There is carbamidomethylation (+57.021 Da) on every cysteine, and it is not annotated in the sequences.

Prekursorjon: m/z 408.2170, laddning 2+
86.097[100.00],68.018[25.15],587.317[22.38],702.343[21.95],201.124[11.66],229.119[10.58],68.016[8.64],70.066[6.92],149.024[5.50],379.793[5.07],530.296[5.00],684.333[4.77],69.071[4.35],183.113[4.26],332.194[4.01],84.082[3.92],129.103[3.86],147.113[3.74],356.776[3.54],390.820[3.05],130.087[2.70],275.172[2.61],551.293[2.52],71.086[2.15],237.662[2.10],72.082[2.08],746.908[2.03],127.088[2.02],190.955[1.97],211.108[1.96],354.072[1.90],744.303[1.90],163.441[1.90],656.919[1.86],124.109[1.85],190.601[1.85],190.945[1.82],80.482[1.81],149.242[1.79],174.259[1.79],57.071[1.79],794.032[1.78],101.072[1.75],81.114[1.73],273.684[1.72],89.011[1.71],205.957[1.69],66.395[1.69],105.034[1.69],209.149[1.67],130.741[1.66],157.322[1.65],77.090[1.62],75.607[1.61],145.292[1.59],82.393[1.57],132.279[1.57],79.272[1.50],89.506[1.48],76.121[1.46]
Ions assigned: 147.113 y1 +K, 275.172 y2 +Q, 332.194 y3 +G, 530.296 y5 +PT, 587.317 y6 +G, 702.343 y7 +D, 229.119 b2 +ID, 129.103 y1-H2O, 130.087 y1-NH3, 684.333 y7-H2O, 211.108 b2-H2O, 201.124 a2, 70.066 imm(P), 84.082 imm(K-NH3), 86.097 imm(L/I), 101.072 imm(Q)
Possible peptides:
- IDGPTGQK 99%
PTMs: none; Formula: C34H58N10O13; Monoisotopic mass: 814.4185 Da; Mass error: +1.2 ppm; Explained intensity: 63%; Cleavages seen: 6 of 7; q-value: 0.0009; Protein match: Latent-transforming growth factor beta-binding protein 1 (LTBP1, Q14766); Location: 503-510; Neutral mass: 814.419 Da

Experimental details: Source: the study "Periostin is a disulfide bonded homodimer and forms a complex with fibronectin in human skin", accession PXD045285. The sample comes from Homo sapiens. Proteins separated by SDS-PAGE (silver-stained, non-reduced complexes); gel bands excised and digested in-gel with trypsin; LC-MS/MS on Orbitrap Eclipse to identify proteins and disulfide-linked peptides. Experimental condition: material: pulmonary fibroblasts; fraction: gel band 6; extract: silver-stained gel band, in-gel tryptic digest. Peptides were generated by digestion with trypsin. Setup: Orbitrap Eclipse, HCD.